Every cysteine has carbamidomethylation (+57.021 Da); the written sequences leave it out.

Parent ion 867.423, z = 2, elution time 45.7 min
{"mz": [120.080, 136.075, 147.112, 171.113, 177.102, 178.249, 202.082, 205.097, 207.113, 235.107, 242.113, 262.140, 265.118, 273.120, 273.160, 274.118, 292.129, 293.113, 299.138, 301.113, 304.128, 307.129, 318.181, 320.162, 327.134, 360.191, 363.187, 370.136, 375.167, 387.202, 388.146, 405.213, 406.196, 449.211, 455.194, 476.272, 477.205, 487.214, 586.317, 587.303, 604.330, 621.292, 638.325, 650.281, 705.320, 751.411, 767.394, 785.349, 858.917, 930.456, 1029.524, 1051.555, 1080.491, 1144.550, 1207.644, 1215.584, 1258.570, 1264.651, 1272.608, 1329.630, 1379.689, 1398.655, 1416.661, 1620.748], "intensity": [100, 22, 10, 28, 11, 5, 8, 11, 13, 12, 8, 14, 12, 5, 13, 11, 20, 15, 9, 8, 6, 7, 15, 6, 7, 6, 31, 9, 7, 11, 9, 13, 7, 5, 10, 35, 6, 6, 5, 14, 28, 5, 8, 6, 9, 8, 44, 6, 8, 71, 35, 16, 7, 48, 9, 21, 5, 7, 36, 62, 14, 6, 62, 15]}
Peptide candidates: {"IGFSGGADVYYQLTDK": "confident, 99%"}
Molecular formula: C79H116N18O26 | Bonds covered: 15 of 15 | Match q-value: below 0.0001 | Observed mass: 1732.831 Da | Order not fixed by the main ion series: none
Fragment assignments: immonium F 120.080 | y7 930.456 | y13 1416.661 | y12 1329.630 | y9 1144.550 | y6 767.394 | y11 1272.608 | y8 1029.524 | y4 476.272 | y3 363.187 | b2 171.113 | y5 604.330 | immonium Y 136.075 | y10 1215.584 | internal YQ 292.129 | b3 318.181 | y15 1620.748 | y5-NH3 587.303 | y2 262.140 | internal FS-CO 207.113 | b4 405.213 | internal FS 235.107 | internal GF 205.097 | internal GF-CO 177.102 | b4-H2O 387.202 | internal YYQ 455.194 | y1 147.112 | b8 705.320 | internal YY-CO 299.138 | internal SGG 202.082 | internal GGAD 301.113 | internal YY 327.134 | y13-H2O 1398.655 | internal SGGA 273.120 | b12 1258.570 | y5-H2O 586.317

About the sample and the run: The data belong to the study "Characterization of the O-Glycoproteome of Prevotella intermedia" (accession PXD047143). Biological source: Prevotella intermedia ATCC 25611 = DSM 20706. Protein cleavage by trypsin. MS used: Orbitrap Fusion Lumos.